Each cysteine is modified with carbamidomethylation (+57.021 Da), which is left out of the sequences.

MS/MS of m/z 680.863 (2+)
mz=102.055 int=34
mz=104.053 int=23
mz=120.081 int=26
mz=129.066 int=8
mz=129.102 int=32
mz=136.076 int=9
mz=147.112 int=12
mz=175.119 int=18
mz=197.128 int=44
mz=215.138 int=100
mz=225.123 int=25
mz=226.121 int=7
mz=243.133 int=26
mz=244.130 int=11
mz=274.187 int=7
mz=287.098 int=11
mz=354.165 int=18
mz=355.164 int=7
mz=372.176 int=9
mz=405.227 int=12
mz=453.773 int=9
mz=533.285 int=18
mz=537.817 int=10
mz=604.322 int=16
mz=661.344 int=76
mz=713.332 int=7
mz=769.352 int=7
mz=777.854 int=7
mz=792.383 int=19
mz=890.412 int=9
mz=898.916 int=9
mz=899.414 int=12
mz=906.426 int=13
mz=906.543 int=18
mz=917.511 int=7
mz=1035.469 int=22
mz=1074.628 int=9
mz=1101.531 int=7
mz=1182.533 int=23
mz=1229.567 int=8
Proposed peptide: DGNPAPHDILAIK
ID confidence: 75%
Neutral mass: 1359.711 Da
Peak annotations:
129.10  y1-H2O+
147.11  y1+
287.10  b3+
453.77  y8++
537.82  y10++
906.54  y8+
1074.63  y10+
1101.53  b11+

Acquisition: Digestion was done with trypsin. Fragmentation: HCD; instrument: Orbitrap Exploris 480.